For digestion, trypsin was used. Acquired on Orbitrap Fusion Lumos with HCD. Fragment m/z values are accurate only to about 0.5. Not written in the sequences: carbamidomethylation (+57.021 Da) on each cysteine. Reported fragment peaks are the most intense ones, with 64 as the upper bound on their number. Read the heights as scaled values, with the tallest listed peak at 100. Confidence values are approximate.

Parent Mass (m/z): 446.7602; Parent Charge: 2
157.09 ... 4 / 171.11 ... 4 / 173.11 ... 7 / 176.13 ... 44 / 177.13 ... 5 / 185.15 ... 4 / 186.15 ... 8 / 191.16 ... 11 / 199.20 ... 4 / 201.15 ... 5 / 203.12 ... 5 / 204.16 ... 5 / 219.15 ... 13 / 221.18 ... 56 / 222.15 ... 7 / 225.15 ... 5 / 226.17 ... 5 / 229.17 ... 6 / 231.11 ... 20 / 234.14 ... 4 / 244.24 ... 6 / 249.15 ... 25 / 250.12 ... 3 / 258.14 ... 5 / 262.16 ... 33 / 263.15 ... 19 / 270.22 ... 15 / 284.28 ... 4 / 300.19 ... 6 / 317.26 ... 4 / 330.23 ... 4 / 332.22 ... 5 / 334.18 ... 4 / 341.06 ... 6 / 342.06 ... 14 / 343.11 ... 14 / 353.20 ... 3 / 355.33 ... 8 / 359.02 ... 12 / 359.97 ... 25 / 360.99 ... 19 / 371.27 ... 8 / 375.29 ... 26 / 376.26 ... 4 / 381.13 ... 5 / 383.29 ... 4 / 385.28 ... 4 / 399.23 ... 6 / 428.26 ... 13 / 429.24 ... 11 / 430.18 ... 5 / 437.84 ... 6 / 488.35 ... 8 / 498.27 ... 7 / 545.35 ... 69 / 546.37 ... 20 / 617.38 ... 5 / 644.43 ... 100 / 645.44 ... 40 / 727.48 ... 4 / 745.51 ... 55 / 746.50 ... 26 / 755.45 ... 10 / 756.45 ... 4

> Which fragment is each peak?
262.16	y(2)+
375.29	y(3)+
488.35	y(4)+
545.35	y(5)+
644.43	y(6)+
745.51	y(7)+
249.15	b(2)+
244.24	y(2)-H2O+
727.48	y(7)-H2O+
231.11	b(2)-H2O+
330.23	b(3)-H2O+
221.18	a(2)+
376.26	y(3)+ iso1
546.37	y(5)+ iso1
645.44	y(6)+ iso1

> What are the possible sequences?
FTVGLIDK (firm, 99%)

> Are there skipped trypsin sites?
There are none.

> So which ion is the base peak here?
m/z 644.43: y(6)+, the last 6 residues (VGLIDK), charge 1+.